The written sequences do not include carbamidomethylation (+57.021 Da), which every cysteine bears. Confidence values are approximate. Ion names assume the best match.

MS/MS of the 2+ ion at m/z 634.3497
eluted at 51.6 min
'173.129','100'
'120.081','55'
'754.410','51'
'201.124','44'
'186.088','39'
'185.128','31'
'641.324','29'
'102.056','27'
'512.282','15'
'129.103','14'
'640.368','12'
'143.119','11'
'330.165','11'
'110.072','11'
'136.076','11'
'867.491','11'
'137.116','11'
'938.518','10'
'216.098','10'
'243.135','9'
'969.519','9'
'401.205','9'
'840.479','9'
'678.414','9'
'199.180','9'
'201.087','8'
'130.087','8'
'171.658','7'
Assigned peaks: 185.128 = y1 +R[+10.0083], 512.282 = y5, 641.324 = y6 +E, 754.410 = y7 +L, 867.491 = y8 +L, 938.518 = y9 +A, 201.124 = b2 +SI, 330.165 = b3 +E, 401.205 = b4 +A, 173.129 = a2, 186.088 = GQ internal, 201.087 = EA internal, 243.135 = IE internal, 102.056 = imm(E)
Peptide call: SIEALLEAGQAR[+10.0083] (confidence 0.99)
Chemical formula: C47[13C]6H92N12[15N]4O19; Calculated monoisotopic mass: 1266.6807 Da; Precursor error: +3.2 ppm; Matched intensity: 68%; Bonds covered: 7 of 11; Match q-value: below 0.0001; From protein: Ribosome-binding protein 1 (RRBP1, Q9P2E9); Residues: 959-970; Neutral mass: 1266.685 Da; Stretches of unproven order: S1-I2, A8-A11

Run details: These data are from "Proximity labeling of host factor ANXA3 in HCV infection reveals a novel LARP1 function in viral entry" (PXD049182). The study looks for host proteins near annexin A3 (ANXA3) in hepatitis C virus-infected hepatoma cells, using BioID2 proximity labeling with SILAC quantification. ANXA3-BioID2 or BioID2-only cells, HCV-infected or uninfected, were biotin-labeled. Recorded for this sample: organism: Homo sapiens; hepatitis C virus; strain: Huh7.5; material: cell lysate streptavidin pull-down; extract: biotinylated proteins, streptavidin enrichment, in-gel trypsin digest. The protease here was trypsin. Instrument: Q Exactive, HCD.